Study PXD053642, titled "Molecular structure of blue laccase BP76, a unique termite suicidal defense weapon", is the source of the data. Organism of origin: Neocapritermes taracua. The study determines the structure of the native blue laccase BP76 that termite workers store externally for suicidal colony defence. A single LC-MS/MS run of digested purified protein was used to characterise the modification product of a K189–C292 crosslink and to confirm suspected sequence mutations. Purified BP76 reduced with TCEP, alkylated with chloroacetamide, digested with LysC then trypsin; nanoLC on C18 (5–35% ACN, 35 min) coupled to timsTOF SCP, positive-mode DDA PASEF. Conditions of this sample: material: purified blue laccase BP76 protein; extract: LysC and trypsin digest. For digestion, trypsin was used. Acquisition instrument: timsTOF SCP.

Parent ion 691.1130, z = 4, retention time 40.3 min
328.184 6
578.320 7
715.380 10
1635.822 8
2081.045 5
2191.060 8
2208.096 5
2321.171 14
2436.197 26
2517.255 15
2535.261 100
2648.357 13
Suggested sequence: IIVDLQNKMAGNELAIHWHGVFQK
Reliability: 90%
Close rivals: nothing close
Modifications: none
Calculated mass: 2760.4534 Da
Precursor mass error: -11.0 ppm
Share of listed intensity explained: 98%
Bond coverage: 8 of 23
Protein: Laccase BP76 (A0A0S3AND7)
Protein positions: 122-145
Stretches of unproven order: Q6-A10, G11-W18, G20-K24
Explained peaks:
y5 578.320
y6 715.380
y14 1635.822
y19 2208.096
y20 2321.171
y21 2436.197
y22 2535.261
y23 2648.357
y19-NH3 2191.060
y22-H2O 2517.255
int IVD 328.184